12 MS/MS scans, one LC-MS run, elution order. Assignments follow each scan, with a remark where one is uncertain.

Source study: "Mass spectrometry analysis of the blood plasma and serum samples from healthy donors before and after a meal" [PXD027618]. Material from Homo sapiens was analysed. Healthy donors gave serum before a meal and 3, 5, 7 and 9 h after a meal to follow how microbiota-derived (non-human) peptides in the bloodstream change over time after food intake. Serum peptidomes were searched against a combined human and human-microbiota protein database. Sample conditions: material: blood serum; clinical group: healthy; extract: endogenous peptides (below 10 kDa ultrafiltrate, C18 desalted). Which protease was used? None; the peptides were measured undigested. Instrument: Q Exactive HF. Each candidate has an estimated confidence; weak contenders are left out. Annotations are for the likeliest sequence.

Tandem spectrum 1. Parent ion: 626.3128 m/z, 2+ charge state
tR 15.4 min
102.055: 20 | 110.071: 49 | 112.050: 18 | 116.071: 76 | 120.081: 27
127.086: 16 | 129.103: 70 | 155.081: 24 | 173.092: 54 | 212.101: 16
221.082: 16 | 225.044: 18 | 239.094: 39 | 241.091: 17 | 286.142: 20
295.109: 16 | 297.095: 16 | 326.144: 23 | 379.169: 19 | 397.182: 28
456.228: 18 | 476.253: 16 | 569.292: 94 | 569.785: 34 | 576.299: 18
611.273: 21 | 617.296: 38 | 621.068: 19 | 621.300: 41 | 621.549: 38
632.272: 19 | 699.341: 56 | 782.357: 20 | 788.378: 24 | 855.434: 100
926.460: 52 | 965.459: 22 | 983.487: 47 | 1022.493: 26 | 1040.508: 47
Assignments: y1 (116.07) | y2-H2O (155.08) | y2 (173.09) | b3 (212.10) | b5 (326.14) | b6-H2O (379.17) | b6 (397.18) | y15++ (569.29) | y8-NH3 (611.27) | p-H2O++ (617.30) | y9 (699.34) | y11 (855.43) | y12 (926.46) | y13 (983.49) | b14 (1022.49) | y14 (1040.51)
Proposed sequence: GGPGGAGVARGGAGGGP (99%)
Molecular formula: C50H82N20O18
Calculated monoisotopic mass: 1250.6116 Da
Precursor mass error: -0.4 ppm

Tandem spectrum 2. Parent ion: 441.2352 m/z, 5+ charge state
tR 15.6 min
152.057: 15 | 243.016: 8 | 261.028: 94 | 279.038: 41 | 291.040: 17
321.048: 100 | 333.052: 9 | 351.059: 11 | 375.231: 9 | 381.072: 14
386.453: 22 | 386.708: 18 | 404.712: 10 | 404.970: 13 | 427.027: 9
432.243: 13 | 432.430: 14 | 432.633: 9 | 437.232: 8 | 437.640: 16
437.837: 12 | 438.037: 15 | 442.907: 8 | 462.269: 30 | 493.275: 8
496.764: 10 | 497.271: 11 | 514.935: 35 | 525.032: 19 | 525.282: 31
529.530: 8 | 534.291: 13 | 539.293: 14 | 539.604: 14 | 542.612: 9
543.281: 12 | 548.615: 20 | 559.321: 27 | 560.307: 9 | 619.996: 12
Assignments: y3 (375.23) | p-H2O^5 (437.64) | p-NH3^5 (437.84) | p-NH3^5 isotope (438.04) | y4 (462.27) | b13+++ (514.94) | y14+++ (539.60) | b14+++ (548.62) | y5 (559.32) | y16+++ (620.00)
Proposed sequence: SEKLKERPSSREDTPSRLS (85%) or other (15%)
Molecular formula: C90H156N30O34
Calculated monoisotopic mass: 2201.1400 Da
Precursor mass error: -0.2 ppm

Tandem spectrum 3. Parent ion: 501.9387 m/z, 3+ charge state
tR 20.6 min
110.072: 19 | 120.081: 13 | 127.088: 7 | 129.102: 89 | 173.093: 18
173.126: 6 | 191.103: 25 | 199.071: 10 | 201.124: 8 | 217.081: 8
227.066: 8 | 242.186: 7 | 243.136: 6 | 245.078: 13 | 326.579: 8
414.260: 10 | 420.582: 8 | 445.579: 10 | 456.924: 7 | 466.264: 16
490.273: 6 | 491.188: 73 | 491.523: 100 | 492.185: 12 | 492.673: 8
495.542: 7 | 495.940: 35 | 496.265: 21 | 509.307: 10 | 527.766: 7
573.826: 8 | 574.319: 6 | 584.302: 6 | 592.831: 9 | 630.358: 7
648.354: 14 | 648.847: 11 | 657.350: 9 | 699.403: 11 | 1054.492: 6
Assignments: y2-H2O (173.09) | y2 (191.10) | a2 (217.08) | b2-H2O (227.07) | b2 (245.08) | y11+++ (420.58) | p-H2O+++ (495.94) | p-NH3+++ (496.27) | y9++ (509.31) | b9-H2O++ (527.77) | y10++ (573.83) | b10-H2O++ (584.30) | y11++ (630.36) | b11-H2O++ (648.35) | b11-NH3++ (648.85) | b11++ (657.35)
Proposed sequence: EDLEKTRAELKTA (90%)
Molecular formula: C63H110N18O24
Calculated monoisotopic mass: 1502.7940 Da
Precursor mass error: +0.2 ppm

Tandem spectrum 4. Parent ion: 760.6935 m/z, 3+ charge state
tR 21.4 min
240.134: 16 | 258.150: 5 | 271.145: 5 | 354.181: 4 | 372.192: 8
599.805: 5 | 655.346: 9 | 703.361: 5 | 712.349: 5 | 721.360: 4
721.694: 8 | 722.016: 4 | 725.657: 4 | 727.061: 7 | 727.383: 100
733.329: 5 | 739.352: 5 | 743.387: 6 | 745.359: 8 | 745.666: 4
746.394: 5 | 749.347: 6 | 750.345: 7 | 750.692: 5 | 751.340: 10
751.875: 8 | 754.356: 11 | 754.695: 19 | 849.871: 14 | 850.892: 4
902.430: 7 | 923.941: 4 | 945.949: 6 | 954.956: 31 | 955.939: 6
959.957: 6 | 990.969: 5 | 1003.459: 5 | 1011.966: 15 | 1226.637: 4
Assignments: -
Proposed sequence: no confident match

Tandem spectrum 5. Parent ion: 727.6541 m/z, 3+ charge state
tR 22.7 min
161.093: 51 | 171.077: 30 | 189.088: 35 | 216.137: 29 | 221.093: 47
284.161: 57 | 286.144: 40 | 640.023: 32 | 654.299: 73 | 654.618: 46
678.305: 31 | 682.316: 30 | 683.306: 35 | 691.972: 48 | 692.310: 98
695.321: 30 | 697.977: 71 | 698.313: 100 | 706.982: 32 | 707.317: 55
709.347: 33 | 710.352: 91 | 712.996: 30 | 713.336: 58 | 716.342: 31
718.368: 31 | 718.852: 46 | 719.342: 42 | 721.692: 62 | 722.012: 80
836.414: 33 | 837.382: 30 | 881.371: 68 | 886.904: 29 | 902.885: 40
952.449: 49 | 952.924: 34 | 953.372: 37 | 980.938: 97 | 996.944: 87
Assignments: -
Proposed sequence: none found

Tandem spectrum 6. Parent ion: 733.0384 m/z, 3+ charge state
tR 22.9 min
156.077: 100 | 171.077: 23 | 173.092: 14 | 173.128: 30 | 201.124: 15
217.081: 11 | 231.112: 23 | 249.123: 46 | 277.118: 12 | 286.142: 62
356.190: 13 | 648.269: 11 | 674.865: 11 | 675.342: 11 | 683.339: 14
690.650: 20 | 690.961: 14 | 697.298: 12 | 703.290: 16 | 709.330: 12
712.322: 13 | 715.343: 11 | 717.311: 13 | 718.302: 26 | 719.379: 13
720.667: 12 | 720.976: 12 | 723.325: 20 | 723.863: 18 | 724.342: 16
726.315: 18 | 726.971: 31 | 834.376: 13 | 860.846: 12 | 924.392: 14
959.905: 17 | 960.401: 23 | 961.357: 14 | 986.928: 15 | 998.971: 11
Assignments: b3 (286.14) | y7 (834.38)
Proposed sequence: IGDERGGHSAVRKNSAYSHR (30%) or other (70%)

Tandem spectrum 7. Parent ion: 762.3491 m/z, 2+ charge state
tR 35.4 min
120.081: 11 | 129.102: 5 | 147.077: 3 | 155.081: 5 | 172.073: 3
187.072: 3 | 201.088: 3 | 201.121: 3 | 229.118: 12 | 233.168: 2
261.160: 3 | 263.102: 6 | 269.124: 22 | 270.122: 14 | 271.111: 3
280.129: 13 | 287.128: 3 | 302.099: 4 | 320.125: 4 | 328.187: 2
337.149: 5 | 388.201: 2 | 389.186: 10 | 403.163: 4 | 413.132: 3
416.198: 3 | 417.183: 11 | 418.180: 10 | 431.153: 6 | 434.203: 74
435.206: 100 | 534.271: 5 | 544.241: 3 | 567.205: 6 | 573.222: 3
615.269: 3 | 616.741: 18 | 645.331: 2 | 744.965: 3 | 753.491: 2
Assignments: -
Proposed sequence: no reliable match

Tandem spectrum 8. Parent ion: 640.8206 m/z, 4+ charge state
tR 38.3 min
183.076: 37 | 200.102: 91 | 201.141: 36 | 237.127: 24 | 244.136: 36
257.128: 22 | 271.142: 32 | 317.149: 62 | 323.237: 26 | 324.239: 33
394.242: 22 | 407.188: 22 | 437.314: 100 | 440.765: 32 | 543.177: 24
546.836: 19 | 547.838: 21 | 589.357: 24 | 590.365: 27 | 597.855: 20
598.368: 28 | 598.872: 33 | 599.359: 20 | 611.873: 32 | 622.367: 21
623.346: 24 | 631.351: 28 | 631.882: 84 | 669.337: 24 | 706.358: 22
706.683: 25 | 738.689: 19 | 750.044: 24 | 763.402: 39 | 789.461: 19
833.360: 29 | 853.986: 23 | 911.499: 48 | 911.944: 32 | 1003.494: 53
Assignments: b2-NH3 (183.08) | b2 (200.10) | y2 (257.13) | y18+++ (669.34) | y20+++ (750.04) | y7 (833.36) | y18++ (1003.49)
Proposed sequence: AQINQGESITHALKHVSDDMKTH (60%) or other (40%)

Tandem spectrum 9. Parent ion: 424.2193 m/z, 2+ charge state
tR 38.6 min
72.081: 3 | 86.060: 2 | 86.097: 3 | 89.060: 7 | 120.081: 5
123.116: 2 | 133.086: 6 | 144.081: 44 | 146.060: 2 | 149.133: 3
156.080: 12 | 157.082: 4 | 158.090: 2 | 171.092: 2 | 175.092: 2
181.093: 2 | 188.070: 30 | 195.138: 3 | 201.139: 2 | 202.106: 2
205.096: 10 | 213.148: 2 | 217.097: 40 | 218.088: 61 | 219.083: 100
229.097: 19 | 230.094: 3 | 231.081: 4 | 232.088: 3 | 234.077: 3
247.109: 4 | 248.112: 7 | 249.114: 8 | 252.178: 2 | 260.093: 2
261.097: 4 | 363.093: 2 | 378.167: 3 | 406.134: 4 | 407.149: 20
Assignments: -
Proposed sequence: none found

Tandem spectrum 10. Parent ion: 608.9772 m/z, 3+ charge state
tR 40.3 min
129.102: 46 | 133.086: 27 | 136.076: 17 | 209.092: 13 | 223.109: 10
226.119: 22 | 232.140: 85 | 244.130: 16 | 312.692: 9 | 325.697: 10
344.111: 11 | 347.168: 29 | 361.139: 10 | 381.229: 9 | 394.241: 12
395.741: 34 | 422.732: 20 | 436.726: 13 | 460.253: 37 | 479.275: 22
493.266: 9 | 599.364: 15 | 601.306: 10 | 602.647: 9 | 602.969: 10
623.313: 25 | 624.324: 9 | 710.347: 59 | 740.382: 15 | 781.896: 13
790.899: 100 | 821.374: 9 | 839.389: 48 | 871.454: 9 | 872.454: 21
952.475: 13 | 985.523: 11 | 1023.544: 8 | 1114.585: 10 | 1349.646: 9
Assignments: -
Proposed sequence: unidentified

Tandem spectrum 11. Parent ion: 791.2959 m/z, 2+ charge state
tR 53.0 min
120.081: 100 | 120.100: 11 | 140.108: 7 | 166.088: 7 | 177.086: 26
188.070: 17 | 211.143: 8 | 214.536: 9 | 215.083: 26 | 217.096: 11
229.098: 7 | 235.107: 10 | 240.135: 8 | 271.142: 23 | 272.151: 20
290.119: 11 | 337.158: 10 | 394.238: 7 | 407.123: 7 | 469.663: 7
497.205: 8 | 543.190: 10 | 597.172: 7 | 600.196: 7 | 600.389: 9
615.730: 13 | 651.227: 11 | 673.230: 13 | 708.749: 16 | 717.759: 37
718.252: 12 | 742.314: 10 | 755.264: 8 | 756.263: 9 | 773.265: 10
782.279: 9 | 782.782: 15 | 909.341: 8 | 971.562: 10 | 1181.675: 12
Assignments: -
Proposed sequence: no reliable match

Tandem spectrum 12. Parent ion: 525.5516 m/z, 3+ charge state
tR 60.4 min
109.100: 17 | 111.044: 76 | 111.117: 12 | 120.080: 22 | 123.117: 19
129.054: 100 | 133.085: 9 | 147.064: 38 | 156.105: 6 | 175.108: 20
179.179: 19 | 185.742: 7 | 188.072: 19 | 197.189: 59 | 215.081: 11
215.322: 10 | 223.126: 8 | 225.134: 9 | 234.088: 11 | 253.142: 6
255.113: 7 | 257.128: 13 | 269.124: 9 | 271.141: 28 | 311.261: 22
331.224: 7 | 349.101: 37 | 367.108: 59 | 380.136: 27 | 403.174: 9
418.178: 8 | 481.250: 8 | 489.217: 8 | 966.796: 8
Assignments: -
Proposed sequence: no peptide assigned